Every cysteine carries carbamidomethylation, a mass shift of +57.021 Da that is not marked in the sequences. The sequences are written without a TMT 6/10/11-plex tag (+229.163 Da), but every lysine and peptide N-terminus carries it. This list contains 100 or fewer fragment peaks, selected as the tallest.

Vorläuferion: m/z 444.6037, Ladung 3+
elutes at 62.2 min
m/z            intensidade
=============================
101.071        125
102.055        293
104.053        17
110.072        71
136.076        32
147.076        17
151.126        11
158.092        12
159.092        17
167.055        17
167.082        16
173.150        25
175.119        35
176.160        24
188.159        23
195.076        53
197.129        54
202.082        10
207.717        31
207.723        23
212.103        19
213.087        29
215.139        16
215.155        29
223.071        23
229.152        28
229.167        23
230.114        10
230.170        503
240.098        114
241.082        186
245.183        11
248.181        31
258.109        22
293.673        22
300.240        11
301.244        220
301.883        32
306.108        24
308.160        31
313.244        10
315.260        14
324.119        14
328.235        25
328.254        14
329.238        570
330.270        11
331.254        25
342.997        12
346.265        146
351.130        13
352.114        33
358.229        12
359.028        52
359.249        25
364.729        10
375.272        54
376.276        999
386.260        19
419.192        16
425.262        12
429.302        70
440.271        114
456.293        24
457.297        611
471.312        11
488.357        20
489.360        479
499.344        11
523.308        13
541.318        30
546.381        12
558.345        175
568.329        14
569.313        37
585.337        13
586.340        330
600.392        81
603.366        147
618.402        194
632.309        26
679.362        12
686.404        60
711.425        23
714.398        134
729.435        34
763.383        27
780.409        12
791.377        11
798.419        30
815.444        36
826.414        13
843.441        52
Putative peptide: VQEQELK
Confidence in the match: 0.99
PTMs: only the fixed ones | Calculated mass: 1330.7862 Da | Share of listed intensity explained: 74% | Taxon: Mus musculus | Order taken from the database: none
Fragment assignments:
376.276 → y1
489.360 → y2
245.183 → y2 2+
618.402 → y3
329.238 → b1
457.297 → b2
586.340 → b3
714.398 → b4
843.441 → b5
359.249 → y1-NH3
600.392 → y3-H2O
729.435 → y4-NH3
364.729 → y4-H2O 2+
440.271 → b2-NH3
568.329 → b3-H2O
569.313 → b3-NH3
826.414 → b5-NH3
301.244 → a1
429.302 → a2
558.345 → a3
686.404 → a4
815.444 → a5
230.114 → internal QE-CO
240.098 → internal QE-H2O
258.109 → internal QE
101.071 → immonium Q
102.055 → immonium E
230.170 → intact tag

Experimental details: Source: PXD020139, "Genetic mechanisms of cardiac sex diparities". Organism: Mus musculus. Conditions of this sample: material: heart; mixed conditions: sexes and strains or genotypes in one TMT set; fraction: 3. Digestion of the proteins employed trypsin. Instrument: Q Exactive HF; fragmentation: HCD.